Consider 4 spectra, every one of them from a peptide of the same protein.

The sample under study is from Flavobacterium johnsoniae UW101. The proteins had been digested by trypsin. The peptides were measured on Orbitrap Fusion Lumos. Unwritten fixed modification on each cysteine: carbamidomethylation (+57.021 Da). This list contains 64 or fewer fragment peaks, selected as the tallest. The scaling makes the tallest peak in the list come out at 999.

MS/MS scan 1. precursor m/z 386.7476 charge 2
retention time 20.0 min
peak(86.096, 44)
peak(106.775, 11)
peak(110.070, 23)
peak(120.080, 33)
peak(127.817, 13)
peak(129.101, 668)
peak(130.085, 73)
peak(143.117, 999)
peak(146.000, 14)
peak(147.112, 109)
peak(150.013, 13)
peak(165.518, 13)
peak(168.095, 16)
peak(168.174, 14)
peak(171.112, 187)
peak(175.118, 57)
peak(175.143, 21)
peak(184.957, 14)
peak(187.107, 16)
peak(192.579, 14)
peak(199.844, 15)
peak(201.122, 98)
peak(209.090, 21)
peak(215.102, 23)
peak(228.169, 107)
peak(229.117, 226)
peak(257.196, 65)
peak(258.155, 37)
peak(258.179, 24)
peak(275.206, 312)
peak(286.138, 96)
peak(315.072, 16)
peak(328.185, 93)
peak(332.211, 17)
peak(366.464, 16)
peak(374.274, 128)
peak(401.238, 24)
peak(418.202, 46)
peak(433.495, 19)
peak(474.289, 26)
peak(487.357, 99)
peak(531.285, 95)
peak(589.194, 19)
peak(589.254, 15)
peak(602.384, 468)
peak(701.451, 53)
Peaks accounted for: 86.10 [immonium L/I], 129.10 [y1-18], 130.09 [y1-17], 143.12 [a2], 147.11 [y1], 171.11 [b2], 187.11 [int VD-28], 201.12 [int DL-28], 215.10 [int VD], 228.17 [int VK], 229.12 [int DL], 257.20 [y2-18], 258.18 [y2-17], 275.21 [y2], 286.14 [b3], 328.19 [int VDL], 374.27 [y3], 487.36 [y4], 602.38 [y5], 701.45 [y6]
Likeliest peptide: AVDLVKK
Posterior probability: 0.99

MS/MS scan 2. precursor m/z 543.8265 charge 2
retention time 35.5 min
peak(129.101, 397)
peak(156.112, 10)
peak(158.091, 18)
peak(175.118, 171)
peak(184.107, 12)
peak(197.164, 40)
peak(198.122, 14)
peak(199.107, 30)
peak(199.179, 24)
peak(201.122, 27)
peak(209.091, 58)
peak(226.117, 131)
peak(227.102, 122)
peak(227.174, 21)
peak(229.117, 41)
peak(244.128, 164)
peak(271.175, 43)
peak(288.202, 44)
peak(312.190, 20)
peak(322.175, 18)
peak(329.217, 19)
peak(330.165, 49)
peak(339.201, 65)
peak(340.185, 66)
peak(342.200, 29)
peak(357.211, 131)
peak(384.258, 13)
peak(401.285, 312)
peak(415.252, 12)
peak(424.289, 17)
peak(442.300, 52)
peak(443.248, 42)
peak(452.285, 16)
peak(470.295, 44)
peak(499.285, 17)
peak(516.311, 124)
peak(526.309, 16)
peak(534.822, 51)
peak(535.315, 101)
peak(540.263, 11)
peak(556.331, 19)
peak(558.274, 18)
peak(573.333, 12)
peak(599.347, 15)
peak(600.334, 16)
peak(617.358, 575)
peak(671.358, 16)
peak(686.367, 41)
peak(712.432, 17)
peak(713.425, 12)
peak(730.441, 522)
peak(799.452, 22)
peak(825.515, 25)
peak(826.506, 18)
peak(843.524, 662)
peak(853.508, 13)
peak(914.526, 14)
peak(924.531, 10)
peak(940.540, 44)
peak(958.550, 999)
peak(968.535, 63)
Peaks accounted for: 158.09 [y1-17], 175.12 [y1], 199.18 [int LL-28], 201.12 [int DL-28], 226.12 [b2-18], 227.10 [b2-17], 227.17 [int LL], 229.12 [int DL], 244.13 [b2], 271.18 [y2-17], 288.20 [y2], 329.22 [a3], 330.17 [int LTD], 339.20 [b3-18], 340.19 [b3-17], 342.20 [int DLL], 357.21 [b3], 384.26 [y3-17], 401.29 [y3], 442.30 [a4], 443.25 [int DLLT], 452.29 [b4-18], 470.30 [b4], 499.29 [y4-17], 516.31 [y4], 534.82 [precursor-18^2+], 535.32 [precursor-17^2+], 599.35 [y5-18], 600.33 [y5-17], 617.36 [y5], 686.37 [b6], 712.43 [y6-18], 730.44 [y6], 799.45 [b7], 825.52 [y7-18], 826.51 [y7-17], 843.52 [y7], 940.54 [y8-18], 958.55 [y8]
Likeliest peptide: KDLLTDILR
Posterior probability: 0.99

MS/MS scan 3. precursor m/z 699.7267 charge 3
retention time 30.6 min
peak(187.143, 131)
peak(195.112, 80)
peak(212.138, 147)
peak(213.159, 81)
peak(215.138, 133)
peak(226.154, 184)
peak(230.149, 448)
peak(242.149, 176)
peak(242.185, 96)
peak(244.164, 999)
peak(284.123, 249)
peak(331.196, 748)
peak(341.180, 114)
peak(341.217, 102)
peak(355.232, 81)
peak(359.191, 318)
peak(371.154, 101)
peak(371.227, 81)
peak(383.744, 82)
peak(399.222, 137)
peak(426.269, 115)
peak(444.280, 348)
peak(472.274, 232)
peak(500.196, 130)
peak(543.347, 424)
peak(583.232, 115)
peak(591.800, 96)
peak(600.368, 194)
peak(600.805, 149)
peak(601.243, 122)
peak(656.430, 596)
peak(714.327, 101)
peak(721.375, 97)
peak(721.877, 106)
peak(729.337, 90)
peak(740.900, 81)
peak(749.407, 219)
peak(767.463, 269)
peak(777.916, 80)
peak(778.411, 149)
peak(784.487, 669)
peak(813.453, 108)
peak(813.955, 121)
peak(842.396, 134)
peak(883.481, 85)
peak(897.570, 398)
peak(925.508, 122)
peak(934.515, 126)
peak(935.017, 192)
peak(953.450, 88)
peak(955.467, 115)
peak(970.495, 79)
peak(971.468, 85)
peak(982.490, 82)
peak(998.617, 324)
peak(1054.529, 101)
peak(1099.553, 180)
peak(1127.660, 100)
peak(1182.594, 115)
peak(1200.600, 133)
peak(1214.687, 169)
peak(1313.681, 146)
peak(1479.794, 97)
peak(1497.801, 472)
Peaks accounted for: 187.14 [int TL-28], 212.14 [b2-18], 213.16 [int LV], 215.14 [int TL], 226.15 [y2-18], 230.15 [b2], 242.15 [int LQ], 242.19 [int LK], 244.16 [y2], 284.12 [int PGE], 331.20 [y3], 341.18 [b3-18], 341.22 [int QLV], 355.23 [int LQL], 359.19 [b3], 371.15 [int PGES], 371.23 [int KEL], 383.74 [y7-18^2+], 426.27 [y4-18], 444.28 [y4], 472.27 [b4], 500.20 [int PGESE], 543.35 [y5], 591.80 [b11-18^2+], 600.37 [b5], 600.81 [b11^2+], 601.24 [int PGESET], 656.43 [y6], 721.38 [b13^2+], 721.88 [b13^2+ M+1], 740.90 [y14-17^2+], 749.41 [y14^2+], 767.46 [y7-17], 777.92 [b14^2+], 778.41 [b14^2+ M+1], 784.49 [y7], 813.45 [y15^2+], 813.96 [y15^2+ M+1], 883.48 [b8], 897.57 [y8], 925.51 [y17-18^2+], 934.52 [y17^2+], 935.02 [y17^2+ M+1], 998.62 [y9], 1099.55 [b10], 1127.66 [y10], 1182.59 [b11-18], 1200.60 [b11], 1214.69 [y11], 1313.68 [b12], 1479.79 [y14-18], 1497.80 [y14]
Likeliest peptide: TKELKPGESETLQLVLSPK
Posterior probability: 0.99

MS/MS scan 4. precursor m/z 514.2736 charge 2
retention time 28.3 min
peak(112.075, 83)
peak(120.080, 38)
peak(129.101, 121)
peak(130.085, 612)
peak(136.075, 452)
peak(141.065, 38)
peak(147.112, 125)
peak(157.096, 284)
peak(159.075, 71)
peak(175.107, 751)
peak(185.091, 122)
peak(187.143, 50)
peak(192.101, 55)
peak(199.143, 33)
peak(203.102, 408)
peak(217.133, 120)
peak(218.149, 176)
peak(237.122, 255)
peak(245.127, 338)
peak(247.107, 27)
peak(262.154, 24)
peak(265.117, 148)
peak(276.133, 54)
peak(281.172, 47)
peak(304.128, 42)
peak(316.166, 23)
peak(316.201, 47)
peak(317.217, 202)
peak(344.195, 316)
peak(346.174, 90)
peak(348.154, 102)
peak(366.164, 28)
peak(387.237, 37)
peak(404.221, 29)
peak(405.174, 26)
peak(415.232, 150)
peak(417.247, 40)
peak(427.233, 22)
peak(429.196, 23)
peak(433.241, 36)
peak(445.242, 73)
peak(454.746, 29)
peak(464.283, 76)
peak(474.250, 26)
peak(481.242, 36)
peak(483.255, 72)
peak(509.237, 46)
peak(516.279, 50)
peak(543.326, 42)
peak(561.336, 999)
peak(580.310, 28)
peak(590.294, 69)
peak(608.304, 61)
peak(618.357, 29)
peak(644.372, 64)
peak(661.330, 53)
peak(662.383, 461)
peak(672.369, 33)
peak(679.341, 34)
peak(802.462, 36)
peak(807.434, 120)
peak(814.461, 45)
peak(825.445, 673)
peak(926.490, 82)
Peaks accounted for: 120.08 [immonium F], 129.10 [y1-18], 130.09 [y1-17], 136.08 [immonium Y], 147.11 [y1], 175.11 [a2], 185.09 [b2-18], 203.10 [b2], 217.13 [int PF-28], 218.15 [y2], 237.12 [int TY-28], 245.13 [int PF], 247.11 [int TY-18], 265.12 [int TY], 281.17 [y5^2+], 317.22 [y3], 344.20 [int PFV], 346.17 [int TPF], 348.15 [b3-18], 366.16 [b3], 404.22 [y7-18^2+], 415.23 [int PFVA], 445.24 [int TPFV], 454.75 [y8-18^2+], 464.28 [y4], 509.24 [int YTPF], 561.34 [y5], 644.37 [y6-18], 662.38 [y6], 807.43 [y7-18], 825.45 [y7], 926.49 [y8]
Likeliest peptide: TTYTPFVAK
Posterior probability: 0.99

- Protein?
  Candidate beta-glucosidase Glycoside hydrolase family 3 (Fjoh_3392, A5FEF5).

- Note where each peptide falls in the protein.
  AVDLVKK (67-73), KDLLTDILR (291-299), TTYTPFVAK (472-480), TKELKPGESETLQLVLSPK (734-752).

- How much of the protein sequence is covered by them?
  44 of 814 amino acid residues (5%).